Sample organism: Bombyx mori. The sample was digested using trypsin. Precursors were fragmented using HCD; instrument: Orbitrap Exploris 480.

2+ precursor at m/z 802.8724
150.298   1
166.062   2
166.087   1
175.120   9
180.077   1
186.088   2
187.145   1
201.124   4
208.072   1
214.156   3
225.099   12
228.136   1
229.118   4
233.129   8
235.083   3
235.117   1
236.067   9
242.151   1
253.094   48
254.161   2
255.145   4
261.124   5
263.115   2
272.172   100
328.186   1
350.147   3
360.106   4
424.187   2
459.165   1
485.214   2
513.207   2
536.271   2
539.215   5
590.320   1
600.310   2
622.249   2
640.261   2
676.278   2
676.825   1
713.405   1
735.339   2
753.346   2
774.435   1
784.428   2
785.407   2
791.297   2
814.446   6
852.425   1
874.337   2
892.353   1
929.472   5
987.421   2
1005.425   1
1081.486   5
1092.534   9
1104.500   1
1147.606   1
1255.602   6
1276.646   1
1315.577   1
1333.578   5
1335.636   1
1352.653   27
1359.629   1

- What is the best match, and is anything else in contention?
  DHPYYDTIVNDPR (prob. 0.99)

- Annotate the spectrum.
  {"y1": 175.120, "a2": 225.099, "PY-CO internal": 233.129, "b2-H2O": 235.083, "b2": 253.094, "y2-H2O": 254.161, "y2-NH3": 255.145, "PY internal": 261.124, "y2": 272.172, "b3": 350.147, "PYY internal": 424.187, "a4": 485.214, "b4": 513.207, "PYYD internal": 539.215, "y5": 600.310, "PYYDT internal": 640.261, "b5": 676.278, "y11 2+": 676.825, "y6": 713.405, "PYYDTI internal": 753.346, "b6": 791.297, "y7": 814.446, "b7-H2O": 874.337, "b7": 892.353, "y8": 929.472, "b8-H2O": 987.421, "b8": 1005.425, "y9": 1092.534, "b9": 1104.500, "y10": 1255.602, "b11-H2O": 1315.577, "b11": 1333.578, "y11-NH3": 1335.636, "y11": 1352.653}

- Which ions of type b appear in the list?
  b2, b3, b4, b5, b6, b7, b8, b9 and b11.

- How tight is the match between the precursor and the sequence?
  The calculated m/z is 802.8706, so the error is +2.2 ppm.

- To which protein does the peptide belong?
  Phosphoglycerate mutase (PGLYM, Q3S2I9), residues 130 to 142.

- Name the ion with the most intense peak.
  m/z 272.172 is y2: the last 2 residues (PR), charge 1+.